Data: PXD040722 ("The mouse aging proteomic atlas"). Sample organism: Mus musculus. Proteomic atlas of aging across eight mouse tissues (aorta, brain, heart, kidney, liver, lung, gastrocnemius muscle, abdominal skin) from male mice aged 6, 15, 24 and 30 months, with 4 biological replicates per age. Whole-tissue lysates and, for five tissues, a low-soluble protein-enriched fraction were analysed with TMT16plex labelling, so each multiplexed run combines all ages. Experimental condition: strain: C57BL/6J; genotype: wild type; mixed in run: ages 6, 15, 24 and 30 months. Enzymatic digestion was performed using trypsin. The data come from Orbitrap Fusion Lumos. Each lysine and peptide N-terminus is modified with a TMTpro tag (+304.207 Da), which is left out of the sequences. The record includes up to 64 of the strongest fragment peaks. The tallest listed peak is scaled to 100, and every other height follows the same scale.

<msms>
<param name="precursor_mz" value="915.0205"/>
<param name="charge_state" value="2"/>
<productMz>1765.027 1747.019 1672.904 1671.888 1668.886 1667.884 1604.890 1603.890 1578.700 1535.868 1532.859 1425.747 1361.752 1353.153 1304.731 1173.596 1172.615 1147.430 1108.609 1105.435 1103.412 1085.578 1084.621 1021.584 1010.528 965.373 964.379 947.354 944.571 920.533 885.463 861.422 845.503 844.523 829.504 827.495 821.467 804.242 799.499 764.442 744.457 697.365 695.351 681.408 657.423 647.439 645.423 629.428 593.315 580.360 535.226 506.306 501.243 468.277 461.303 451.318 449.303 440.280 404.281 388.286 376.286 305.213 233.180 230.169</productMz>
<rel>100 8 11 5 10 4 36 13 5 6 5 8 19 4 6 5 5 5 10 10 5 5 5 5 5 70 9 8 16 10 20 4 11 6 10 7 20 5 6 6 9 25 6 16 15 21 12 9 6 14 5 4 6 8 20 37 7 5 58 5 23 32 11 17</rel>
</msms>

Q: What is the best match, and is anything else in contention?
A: {"VGPVSTVGM(ox)TEK": 0.99}

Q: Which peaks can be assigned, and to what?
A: b1 (404.281); y1 (451.318); whole tag (305.213); a1 (376.286); b2 (461.303); y5 (885.463); y5-CH4SO (821.467); y11-CH4SO (1361.752); y3 (681.408); b7 (944.571); b4 (657.423); y2 (580.360); b6 (845.503); y8-CH4SO (1108.609); y6-CH4SO (920.533); a4 (629.428); b5 (744.457); y11 (1425.747); b6-H2O (827.495); y4-CH4SO (764.442); y10-CH4SO (1304.731); y8 (1172.615); y7-CH4SO (1021.584); b9-CH4SO (1084.621); y7 (1085.578)

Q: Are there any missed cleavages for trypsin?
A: The peptide contains none.

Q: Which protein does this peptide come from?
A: Tenascin XB (Tnxb, A0A5F8MPH8), residues 3144 to 3155; it is shared, with other genes numbering 1.